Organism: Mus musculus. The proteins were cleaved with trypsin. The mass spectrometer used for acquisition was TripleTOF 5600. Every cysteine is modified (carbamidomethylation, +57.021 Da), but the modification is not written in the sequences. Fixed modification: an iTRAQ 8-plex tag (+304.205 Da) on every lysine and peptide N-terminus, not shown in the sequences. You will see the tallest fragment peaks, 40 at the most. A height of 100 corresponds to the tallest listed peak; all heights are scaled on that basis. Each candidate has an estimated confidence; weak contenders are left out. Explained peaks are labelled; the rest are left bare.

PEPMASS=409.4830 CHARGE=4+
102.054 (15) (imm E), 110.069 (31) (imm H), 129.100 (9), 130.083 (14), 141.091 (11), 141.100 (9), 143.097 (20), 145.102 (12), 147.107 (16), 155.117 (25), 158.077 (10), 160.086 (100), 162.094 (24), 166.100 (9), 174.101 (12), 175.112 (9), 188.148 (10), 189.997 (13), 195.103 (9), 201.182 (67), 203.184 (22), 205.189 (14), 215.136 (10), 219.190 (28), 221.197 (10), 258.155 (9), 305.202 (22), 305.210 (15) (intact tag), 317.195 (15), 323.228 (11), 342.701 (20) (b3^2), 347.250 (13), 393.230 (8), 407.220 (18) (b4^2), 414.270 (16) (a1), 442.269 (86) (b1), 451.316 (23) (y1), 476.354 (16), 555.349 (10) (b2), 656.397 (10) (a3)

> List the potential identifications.
1. HLEELEEK (99%)

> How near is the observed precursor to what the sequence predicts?
The calculated m/z is 409.4857, so the error is -6.6 ppm.